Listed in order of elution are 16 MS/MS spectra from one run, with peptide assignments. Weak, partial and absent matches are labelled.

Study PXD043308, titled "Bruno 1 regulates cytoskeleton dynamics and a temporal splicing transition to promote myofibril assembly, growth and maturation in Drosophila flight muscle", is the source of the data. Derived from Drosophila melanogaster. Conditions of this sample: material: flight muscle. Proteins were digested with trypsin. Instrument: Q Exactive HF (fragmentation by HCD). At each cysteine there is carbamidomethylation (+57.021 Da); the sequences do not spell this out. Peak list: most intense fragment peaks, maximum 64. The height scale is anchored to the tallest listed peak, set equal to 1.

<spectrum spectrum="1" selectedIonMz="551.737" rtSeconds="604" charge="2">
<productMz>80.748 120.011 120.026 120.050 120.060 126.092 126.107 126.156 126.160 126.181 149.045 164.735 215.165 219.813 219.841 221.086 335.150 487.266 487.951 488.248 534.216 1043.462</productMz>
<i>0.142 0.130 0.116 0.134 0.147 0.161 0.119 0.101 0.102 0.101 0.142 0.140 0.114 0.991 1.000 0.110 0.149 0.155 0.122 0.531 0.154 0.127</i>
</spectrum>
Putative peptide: none found

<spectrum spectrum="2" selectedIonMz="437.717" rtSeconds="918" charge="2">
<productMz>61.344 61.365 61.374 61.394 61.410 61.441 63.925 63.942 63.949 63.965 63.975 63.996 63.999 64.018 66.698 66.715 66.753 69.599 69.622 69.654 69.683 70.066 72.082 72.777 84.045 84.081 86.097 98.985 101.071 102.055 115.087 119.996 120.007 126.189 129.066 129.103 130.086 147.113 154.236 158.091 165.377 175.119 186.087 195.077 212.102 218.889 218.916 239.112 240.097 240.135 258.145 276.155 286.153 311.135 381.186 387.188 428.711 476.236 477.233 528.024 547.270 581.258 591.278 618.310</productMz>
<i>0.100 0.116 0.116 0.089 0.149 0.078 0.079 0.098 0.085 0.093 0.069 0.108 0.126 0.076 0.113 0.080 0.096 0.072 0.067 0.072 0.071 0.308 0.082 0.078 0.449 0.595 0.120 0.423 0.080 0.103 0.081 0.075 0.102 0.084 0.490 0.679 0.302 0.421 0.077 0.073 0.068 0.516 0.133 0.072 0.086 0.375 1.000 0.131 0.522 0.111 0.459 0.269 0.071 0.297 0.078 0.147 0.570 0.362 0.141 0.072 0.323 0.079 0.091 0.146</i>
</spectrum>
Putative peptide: QQAAAEEK
P(correct): 0.95
Ion assignments:
129.103: y(1)-H2O
84.081: imm K-NH3
428.711: precursor-H2O^2
240.097: b(2)-NH3
258.145: y(2)-H2O
84.045: imm E-H2O
147.113: y(1)
476.236: y(4)
547.270: y(5)
130.086: y(1)-NH3
311.135: b(3)-NH3
276.155: y(2)
387.188: y(3)-H2O
618.310: y(6)
239.112: b(2)-H2O
102.055: imm E
101.071: a(1)
581.258: b(6)-H2O
381.186: b(4)-H2O

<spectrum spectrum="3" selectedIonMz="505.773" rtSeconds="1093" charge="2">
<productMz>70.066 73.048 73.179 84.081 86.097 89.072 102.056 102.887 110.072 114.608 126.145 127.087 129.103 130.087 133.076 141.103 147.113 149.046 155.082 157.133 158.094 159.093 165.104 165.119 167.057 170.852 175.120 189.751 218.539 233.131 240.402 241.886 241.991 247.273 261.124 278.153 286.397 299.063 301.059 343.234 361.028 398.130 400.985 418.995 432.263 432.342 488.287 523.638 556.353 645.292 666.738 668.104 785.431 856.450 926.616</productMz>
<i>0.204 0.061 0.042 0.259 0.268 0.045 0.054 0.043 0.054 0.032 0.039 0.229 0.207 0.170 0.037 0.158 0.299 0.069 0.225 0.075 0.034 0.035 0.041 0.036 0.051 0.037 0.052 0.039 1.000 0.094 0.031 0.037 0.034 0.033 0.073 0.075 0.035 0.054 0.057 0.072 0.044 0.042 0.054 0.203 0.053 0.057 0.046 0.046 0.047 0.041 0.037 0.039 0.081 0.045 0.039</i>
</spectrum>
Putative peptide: GPAGGDVGRPK
P(correct): 0.60
Ion assignments:
147.113: y(1)
84.081: imm K-NH3
127.087: a(2)
155.082: b(2)
129.103: y(1)-H2O
70.066: imm P
130.087: y(1)-NH3
785.431: y(8)
556.353: y(5)
856.450: y(9)

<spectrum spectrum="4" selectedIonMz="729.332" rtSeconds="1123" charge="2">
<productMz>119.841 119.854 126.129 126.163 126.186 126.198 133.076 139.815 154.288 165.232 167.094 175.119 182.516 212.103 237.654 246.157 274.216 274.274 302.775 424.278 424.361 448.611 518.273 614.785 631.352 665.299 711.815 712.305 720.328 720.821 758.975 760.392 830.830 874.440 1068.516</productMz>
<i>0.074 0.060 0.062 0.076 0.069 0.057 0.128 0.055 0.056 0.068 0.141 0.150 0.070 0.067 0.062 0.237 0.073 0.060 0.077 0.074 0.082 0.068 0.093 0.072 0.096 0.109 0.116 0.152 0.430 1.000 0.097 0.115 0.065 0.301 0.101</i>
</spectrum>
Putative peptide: no peptide assigned

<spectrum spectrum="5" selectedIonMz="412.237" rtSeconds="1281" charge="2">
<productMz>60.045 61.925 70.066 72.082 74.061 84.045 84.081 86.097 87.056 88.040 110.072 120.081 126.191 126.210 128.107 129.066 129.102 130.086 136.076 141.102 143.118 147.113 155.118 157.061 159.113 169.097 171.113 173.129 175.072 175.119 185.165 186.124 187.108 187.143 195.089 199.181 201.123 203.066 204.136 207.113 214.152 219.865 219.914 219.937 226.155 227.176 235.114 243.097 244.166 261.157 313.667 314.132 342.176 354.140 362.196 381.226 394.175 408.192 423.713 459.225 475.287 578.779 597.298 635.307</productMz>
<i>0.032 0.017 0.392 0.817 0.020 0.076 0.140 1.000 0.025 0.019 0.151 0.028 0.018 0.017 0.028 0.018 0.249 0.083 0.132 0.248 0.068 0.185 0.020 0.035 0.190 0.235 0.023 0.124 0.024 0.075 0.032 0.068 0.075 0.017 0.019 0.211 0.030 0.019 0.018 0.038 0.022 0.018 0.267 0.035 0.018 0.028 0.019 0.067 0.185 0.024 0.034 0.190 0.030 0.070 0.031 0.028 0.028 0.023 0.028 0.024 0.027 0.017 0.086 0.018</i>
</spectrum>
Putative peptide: LLTDHPK
P(correct): 0.25
Ion assignments:
86.097: imm L/I
70.066: imm P
129.102: y(1)-H2O
199.181: a(2)
147.113: y(1)
244.166: y(2)
110.072: imm H
84.081: imm K-NH3
597.298: y(5)
130.086: y(1)-NH3
354.140: TDH internal
227.176: b(2)
381.226: y(3)
74.061: imm T
88.040: imm D
226.155: y(2)-H2O

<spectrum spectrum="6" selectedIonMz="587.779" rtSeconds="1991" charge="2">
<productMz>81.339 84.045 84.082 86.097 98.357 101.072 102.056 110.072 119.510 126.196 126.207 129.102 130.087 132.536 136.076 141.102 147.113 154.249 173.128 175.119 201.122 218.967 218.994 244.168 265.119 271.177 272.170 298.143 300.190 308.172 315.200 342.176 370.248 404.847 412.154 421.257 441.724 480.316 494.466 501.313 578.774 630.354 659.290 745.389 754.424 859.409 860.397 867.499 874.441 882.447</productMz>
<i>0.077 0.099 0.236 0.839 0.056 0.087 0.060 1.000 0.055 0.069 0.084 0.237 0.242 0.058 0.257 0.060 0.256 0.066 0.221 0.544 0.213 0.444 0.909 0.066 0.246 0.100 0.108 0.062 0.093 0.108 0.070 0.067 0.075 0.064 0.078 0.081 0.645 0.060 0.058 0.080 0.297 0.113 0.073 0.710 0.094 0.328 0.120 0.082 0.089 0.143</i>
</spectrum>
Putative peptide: EYHDENIVR
P(correct): 0.85
Ion assignments:
110.072: imm H
86.097: imm L/I
745.389: y(6)
441.724: y(7)^2
175.119: y(1)
578.774: precursor-H2O^2
136.076: imm Y
265.119: a(2)
882.447: y(7)
630.354: y(5)
84.045: imm E-H2O
501.313: y(4)
412.154: b(3)-H2O
370.248: y(3)-NH3
102.056: a(1)

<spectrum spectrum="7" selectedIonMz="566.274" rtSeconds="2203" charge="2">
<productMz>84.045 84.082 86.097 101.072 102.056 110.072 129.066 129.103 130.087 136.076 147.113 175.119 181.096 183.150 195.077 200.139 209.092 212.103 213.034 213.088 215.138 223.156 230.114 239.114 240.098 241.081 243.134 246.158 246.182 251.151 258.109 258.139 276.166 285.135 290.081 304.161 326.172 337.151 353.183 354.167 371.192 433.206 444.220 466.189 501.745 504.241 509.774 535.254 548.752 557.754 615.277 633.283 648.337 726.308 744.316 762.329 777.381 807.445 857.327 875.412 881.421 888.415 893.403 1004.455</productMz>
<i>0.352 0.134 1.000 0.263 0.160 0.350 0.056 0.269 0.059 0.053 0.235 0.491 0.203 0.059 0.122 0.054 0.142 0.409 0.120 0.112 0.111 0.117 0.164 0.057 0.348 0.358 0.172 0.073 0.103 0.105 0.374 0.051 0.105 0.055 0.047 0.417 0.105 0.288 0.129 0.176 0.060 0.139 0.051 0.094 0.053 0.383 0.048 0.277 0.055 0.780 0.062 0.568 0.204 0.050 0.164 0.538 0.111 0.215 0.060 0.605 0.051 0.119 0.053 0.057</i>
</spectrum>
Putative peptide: EPQEICEVK
P(correct): 0.95
Ion assignments:
86.097: imm L/I
557.754: precursor-NH3^2
84.045: imm E-H2O
337.151: b(3)-H2O
535.254: y(4)
129.103: y(1)-H2O
101.072: imm Q
147.113: y(1)
648.337: y(5)
102.056: a(1)
209.092: b(2)-H2O
84.082: imm K-NH3
353.183: QEI-H2O internal
888.415: y(7)-NH3
777.381: y(6)
246.182: y(2)
466.189: b(4)-H2O
371.192: QEI internal
130.087: y(1)-NH3
501.745: y(8)^2
444.220: y(7)-H2O^2

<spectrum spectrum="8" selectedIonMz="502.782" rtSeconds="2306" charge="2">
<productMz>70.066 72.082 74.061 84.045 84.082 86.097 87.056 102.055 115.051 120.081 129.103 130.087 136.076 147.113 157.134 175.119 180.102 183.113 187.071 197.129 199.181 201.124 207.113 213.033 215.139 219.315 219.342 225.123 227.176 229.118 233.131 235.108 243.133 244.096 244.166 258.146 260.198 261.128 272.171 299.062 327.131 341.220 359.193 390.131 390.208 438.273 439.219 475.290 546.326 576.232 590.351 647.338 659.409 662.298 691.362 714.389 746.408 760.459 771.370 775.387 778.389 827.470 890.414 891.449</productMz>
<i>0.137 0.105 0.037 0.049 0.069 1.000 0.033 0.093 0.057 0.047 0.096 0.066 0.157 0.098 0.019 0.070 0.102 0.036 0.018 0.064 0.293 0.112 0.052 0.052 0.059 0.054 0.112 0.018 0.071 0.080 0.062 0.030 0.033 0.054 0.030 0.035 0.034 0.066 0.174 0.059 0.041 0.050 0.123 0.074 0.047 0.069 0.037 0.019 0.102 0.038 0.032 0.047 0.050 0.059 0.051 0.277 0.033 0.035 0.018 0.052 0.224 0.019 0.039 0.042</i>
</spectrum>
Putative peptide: no confident match

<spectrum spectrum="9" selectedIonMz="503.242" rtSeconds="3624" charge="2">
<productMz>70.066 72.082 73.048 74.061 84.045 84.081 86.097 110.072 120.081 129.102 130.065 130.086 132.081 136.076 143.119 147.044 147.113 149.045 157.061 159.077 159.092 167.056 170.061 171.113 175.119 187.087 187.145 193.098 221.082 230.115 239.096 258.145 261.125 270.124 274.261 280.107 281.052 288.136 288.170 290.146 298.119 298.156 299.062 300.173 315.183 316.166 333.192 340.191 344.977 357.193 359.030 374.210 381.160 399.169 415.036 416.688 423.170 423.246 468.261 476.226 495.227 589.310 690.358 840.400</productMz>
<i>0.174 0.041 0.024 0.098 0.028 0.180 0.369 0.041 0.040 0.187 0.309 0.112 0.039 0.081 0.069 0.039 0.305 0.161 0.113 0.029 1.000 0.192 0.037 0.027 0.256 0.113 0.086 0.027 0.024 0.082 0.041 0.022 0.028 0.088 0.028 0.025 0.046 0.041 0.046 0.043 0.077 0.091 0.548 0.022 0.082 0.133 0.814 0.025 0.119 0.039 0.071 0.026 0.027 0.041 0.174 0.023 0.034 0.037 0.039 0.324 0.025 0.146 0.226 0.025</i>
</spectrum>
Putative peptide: EWTLWDR
P(correct): 0.90
Ion assignments:
159.092: imm W
86.097: imm L/I
476.226: y(3)
175.119: y(1)
690.358: y(5)
589.310: y(4)
74.061: imm T
298.119: b(2)-H2O
290.146: y(2)
399.169: b(3)-H2O
288.136: a(2)
84.045: imm E-H2O

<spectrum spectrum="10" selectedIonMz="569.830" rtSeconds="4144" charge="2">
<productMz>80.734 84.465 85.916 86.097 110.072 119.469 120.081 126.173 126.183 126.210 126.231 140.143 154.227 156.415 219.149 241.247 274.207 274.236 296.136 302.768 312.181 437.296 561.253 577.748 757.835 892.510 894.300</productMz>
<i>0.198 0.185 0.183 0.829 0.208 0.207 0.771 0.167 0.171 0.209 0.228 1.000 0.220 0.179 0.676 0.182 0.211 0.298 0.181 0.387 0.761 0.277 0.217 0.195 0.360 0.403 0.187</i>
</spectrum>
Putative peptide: unassigned

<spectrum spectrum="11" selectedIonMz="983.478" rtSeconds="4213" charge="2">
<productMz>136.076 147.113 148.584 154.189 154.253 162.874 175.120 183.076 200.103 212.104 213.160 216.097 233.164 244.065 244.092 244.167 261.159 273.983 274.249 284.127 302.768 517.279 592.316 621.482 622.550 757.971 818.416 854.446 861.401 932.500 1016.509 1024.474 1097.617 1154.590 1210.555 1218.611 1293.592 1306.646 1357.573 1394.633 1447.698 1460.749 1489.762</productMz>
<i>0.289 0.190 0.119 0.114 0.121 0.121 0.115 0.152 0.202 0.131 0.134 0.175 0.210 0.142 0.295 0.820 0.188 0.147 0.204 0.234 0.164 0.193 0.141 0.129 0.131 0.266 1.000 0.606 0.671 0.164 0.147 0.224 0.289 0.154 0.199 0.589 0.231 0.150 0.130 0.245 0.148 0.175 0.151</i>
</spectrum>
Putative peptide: unassigned

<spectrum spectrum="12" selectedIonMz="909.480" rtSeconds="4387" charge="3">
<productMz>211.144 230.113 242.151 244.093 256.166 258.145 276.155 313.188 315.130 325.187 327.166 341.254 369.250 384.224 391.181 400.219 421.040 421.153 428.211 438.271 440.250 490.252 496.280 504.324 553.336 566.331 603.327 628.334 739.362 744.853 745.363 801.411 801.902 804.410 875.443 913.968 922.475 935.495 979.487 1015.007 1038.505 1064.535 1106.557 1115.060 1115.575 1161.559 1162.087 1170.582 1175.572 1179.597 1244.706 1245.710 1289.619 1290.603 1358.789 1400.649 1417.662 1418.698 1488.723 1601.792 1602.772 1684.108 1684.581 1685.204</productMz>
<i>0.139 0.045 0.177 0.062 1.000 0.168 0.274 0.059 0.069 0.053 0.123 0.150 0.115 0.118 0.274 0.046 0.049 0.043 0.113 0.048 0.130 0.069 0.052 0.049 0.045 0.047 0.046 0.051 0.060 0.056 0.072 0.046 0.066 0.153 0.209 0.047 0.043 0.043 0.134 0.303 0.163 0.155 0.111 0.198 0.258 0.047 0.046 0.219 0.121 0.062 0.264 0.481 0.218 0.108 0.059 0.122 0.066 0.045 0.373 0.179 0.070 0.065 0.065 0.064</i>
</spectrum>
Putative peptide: IAALQTVADQLIAQNHYASNLVDEK picked at isotope +1
P(correct): 0.90
Ion assignments:
256.166: b(3)
1488.723: y(13)
1015.007: y(18)^2
276.155: y(2)
391.181: y(3)
1170.582: y(21)-NH3^2
1289.619: y(11)
875.443: y(8)
1115.060: y(20)^2
1601.792: y(14)
242.151: LQ internal
258.145: y(2)-H2O
1038.505: y(9)
1064.535: y(19)^2
804.410: y(7)
341.254: a(4)
979.487: y(17)^2
1400.649: y(12)-NH3
1175.572: y(10)
384.224: AALQ internal
369.250: b(4)
428.211: ADQL internal
1106.557: y(20)-NH3^2
315.130: ADQ internal
490.252: y(4)
1417.662: y(12)
244.093: DQ internal
313.188: ALQ internal
744.853: y(13)^2
400.219: QTVA internal
603.327: y(5)
801.411: y(14)^2
230.113: QT internal

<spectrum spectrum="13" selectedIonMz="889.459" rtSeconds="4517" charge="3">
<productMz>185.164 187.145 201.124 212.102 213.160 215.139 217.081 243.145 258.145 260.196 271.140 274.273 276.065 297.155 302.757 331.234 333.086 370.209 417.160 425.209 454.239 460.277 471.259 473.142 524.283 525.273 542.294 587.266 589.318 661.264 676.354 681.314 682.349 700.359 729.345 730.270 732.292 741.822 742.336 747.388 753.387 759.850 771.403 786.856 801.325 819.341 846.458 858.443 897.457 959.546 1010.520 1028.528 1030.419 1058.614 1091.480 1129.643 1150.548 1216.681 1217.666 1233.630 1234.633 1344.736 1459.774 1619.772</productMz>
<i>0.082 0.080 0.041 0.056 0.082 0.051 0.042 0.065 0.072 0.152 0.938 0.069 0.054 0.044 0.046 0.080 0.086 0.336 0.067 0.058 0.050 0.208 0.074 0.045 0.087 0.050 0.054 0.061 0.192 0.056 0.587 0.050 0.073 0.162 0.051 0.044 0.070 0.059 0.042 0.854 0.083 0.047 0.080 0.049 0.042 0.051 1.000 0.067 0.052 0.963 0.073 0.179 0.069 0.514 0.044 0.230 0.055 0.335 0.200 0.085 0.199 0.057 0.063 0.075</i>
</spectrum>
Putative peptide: unidentified

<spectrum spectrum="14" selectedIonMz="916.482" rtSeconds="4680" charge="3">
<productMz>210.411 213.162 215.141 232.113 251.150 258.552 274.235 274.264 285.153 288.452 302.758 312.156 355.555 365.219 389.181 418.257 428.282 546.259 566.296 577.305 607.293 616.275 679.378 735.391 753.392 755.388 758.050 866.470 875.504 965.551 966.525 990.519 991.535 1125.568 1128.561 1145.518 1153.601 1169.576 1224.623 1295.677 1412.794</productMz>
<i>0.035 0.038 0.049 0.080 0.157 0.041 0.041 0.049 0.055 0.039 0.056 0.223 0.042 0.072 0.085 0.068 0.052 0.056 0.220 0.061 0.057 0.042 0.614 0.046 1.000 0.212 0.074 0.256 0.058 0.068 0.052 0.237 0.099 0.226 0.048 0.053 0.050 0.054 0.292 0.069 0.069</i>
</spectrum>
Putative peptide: unidentified

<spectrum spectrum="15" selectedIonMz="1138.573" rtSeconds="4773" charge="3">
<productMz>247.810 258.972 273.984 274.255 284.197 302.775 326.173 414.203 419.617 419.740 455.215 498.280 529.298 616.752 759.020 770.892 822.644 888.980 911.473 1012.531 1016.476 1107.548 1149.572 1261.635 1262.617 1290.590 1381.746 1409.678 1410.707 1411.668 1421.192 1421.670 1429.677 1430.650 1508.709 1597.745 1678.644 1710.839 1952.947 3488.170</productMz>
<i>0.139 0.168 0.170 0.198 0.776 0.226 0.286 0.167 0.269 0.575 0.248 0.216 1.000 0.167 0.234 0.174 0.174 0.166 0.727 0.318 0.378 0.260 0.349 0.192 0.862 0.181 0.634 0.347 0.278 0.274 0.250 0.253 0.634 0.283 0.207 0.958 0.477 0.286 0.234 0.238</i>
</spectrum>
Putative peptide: not identified

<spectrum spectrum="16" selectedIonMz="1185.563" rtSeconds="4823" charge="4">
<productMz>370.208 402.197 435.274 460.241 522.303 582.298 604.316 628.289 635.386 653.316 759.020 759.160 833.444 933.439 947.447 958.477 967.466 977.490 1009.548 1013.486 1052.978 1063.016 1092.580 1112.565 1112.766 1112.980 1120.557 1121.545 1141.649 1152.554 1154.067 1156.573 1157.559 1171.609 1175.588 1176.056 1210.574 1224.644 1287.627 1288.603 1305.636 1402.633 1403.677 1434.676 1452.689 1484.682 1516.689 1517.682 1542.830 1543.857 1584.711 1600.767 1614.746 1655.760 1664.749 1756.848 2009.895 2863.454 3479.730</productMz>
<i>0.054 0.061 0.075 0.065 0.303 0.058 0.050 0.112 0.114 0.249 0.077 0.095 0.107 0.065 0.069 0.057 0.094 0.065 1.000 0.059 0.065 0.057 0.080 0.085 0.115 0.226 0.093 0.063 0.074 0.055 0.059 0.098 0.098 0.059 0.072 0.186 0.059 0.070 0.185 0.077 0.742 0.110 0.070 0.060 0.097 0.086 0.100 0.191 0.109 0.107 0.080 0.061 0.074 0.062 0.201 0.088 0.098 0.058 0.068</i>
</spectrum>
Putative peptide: unidentified